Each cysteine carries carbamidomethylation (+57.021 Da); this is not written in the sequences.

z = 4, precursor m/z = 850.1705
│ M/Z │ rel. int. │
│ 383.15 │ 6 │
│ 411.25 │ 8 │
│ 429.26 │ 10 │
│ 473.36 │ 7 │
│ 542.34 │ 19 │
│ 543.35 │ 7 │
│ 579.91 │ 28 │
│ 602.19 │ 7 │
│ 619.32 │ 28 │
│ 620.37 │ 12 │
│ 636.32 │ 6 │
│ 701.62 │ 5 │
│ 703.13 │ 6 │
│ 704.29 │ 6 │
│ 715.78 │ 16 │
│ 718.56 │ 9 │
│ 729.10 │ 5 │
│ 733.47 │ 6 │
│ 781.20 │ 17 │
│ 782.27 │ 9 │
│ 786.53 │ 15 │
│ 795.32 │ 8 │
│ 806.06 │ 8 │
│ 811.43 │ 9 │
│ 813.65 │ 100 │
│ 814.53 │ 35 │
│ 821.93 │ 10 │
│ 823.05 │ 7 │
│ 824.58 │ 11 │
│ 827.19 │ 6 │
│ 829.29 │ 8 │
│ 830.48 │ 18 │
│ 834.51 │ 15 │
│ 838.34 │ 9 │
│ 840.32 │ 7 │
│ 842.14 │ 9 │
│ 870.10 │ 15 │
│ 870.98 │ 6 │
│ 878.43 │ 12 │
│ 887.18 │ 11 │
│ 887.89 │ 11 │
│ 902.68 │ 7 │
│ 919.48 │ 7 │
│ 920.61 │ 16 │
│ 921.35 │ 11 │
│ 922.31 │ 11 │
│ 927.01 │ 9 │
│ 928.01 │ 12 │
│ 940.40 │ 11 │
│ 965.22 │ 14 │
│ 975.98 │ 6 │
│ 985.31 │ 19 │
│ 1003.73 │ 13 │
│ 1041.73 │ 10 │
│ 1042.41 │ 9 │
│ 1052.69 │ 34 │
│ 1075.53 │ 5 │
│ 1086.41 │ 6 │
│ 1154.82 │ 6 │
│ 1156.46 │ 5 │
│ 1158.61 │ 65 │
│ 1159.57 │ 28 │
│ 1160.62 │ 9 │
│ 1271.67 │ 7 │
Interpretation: DKFDIPLKDDELETLPFYRPDENSPEM[Oxidation]K [90%]
Modified residues: oxidation on M27; Molecular formula: C151H229N35O52S; Precursor error: +13.5 ppm; Cleavages seen: 7 of 27; Neutral mass: 3396.653 Da
Explained peaks: 813.65 y13++, 870.10 y14++, 920.61 y15++, 985.31 y16++, 1041.73 y17++, 619.32 b5, 829.29 b7, 830.48 b14++, 887.18 b15++, 704.29 y6-NH3, 975.98 y16-H2O++, 602.19 b5-NH3, 811.43 b7-H2O, 965.22 y8 or y24+++, 620.37 b5 isotope

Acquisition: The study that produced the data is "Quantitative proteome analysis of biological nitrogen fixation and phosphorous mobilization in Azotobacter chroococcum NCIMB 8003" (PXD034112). Experimental condition: organism: Azotobacter chroococcum; strain: NCIMB 8003; material: cells. Digestion was done with trypsin. Mass spectrometer: Orbitrap Fusion. Fragmentation method: CID. The fragment scans are low resolution (about ±0.5 m/z).